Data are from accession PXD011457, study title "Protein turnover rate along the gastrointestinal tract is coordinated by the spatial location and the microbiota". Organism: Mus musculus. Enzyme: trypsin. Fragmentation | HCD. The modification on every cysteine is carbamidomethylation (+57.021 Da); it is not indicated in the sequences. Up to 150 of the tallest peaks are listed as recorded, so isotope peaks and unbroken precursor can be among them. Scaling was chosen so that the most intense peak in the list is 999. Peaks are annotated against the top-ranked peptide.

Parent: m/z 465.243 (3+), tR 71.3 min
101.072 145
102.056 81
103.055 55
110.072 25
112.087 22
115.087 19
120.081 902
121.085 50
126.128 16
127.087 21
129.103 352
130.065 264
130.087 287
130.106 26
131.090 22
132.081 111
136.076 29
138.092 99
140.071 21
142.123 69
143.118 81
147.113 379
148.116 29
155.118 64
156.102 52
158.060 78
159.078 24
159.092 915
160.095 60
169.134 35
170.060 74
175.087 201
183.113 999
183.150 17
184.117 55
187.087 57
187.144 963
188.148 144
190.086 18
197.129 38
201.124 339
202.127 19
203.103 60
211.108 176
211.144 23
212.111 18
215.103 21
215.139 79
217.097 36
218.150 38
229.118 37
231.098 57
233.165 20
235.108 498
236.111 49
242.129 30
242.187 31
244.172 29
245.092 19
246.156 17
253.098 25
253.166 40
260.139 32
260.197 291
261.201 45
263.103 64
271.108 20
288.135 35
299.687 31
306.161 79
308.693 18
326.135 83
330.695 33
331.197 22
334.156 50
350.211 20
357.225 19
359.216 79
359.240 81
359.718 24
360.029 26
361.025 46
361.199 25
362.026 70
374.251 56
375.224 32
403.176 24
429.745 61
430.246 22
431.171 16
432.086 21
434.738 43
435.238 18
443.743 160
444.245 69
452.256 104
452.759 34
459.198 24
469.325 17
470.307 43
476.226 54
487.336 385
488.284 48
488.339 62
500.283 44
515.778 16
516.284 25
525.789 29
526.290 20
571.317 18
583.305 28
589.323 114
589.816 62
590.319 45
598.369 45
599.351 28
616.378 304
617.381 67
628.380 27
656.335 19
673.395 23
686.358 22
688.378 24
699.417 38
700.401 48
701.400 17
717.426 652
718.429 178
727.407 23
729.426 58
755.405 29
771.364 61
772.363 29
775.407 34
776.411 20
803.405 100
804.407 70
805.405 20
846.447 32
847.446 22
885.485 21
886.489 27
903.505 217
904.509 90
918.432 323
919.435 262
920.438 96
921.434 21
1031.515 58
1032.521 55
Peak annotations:
102.06,a1
112.09,immonium R-NH3
120.08,immonium F
121.09,immonium F isotope
129.10,y1-H2O
130.09,y1-NH3
130.11,y1-H2O isotope
131.09,y1-NH3 isotope
147.11,y1
148.12,y1 isotope
159.09,immonium W
160.10,immonium W isotope
201.12,a2
202.13,a2 isotope
203.10,int. TE-CO
211.11,b2-H2O
212.11,b2-H2O isotope
215.10,int. VD
218.15,y2
229.12,b2
231.10,int. TE
235.11,int. DF-CO
236.11,int. DF-CO isotope
244.17,y4++
260.14,int. WT-CO
263.10,int. DF
288.14,int. WT
299.69,y5-H2O++
306.16,int. FW-CO
308.69,y5++
326.14,b3-H2O
334.16,int. FW
350.21,y6-H2O++
357.23,y3-NH3
359.22,y6++
359.72,y6++ isotope
374.25,y3
443.74,y7-NH3++
444.25,y7-NH3++ isotope
452.26,y7++
452.76,y7++ isotope
469.33,y4-H2O
470.31,y4-NH3
487.34,y4
488.34,y4 isotope
500.28,int. TELR
525.79,y8++
526.29,y8++ isotope
583.31,y9++
598.37,y5-H2O
599.35,y5-NH3
616.38,y5
617.38,y5 isotope
699.42,y6-H2O
700.40,y6-NH3
701.40,y6-NH3 isotope
717.43,y6
718.43,y6 isotope
903.51,y7
904.51,y7 isotope
Peptide candidates:
  EVDFWTELRAK (prob. 0.99)
Chemical formula: C64H96N16O19
Calculated monoisotopic mass: 1392.7038 Da
Organism: Mus musculus
Order not shown by the fragments: E1-V2